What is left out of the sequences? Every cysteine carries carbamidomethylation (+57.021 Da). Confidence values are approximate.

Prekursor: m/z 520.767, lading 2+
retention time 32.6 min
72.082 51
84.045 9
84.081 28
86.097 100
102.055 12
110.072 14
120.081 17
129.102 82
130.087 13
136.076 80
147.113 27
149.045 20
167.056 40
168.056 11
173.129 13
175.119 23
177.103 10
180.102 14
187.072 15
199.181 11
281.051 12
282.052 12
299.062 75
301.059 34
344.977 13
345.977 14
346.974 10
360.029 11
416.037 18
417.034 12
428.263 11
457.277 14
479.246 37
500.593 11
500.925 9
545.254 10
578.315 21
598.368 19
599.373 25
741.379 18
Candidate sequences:
1. EGIYVGTSSK [99%]
Modifications: none; Molecular formula: C45H73N11O17; Calculated mass: 1039.5186 Da; Share of listed intensity explained: 51%; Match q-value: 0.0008; Termini: one end was not made by the enzyme; Order taken from the database: E1-G2, G6-S9
Peak annotations: 147.113: y1 +K, 479.246: y5, 578.315: y6 +V, 741.379: y7 +Y, 187.072: b2 +EG, 129.102: y1-H2O, 130.087: y1-NH3, 102.055: a1, 72.082: imm. V, 84.045: imm. E-H2O, 84.081: imm. K-NH3, 86.097: imm. L/I, 136.076: imm. Y

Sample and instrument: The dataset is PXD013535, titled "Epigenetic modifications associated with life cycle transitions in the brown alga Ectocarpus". Sample source (organism): Ectocarpus siliculosus. Sample conditions: strain: Ec32; material: histones from isolated nuclei; extract: acid-extracted histones, SDS-PAGE gel band, protease digest. Digestion: trypsin. Instrument used: Q Exactive HF-X. Fragmentation used: HCD.